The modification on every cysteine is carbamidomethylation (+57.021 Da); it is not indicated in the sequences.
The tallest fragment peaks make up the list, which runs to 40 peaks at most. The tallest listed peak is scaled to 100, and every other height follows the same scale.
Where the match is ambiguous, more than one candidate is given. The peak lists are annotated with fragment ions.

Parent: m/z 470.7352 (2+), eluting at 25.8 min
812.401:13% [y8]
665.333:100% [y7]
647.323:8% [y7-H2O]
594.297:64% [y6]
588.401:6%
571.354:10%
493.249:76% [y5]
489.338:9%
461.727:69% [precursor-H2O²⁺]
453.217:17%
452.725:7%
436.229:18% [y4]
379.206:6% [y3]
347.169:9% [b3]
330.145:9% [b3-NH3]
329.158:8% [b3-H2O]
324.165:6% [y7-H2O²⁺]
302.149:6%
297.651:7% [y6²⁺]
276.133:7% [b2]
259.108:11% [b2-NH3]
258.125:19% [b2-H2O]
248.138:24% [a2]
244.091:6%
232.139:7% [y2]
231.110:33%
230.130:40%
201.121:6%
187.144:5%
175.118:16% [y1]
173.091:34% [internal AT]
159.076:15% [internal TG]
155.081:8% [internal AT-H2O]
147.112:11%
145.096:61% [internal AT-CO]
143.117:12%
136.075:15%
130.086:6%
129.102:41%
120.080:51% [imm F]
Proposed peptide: QFATGGFGR (99%)
Calculated monoisotopic mass: 939.4563 Da | Precursor mass error: -0.4 ppm | Matched intensity: 73% | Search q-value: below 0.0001 | From protein: Serine/threonine-protein kinase VRK1 (vrk-1, Q19848) | Precursor neutral mass: 939.456 Da | Residues the ladder does not order: none

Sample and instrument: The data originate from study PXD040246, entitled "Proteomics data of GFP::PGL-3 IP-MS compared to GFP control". Species: Caenorhabditis elegans. Embryo extracts incubated with GFP-Trap beads, washed, boiled in SDS buffer, SDS-PAGE and in-gel digestion; nanoLC (C18, 73-min gradient) on Orbitrap Exploris 480 with FAIMS Pro (CV -45/-65), DDA, label-free quantification. Experimental condition: material: embryos; treatment: heat stress (26 °C); extract: GFP-Trap immunoprecipitation. Enzyme: trypsin. Measured on Orbitrap Exploris 480 (HCD).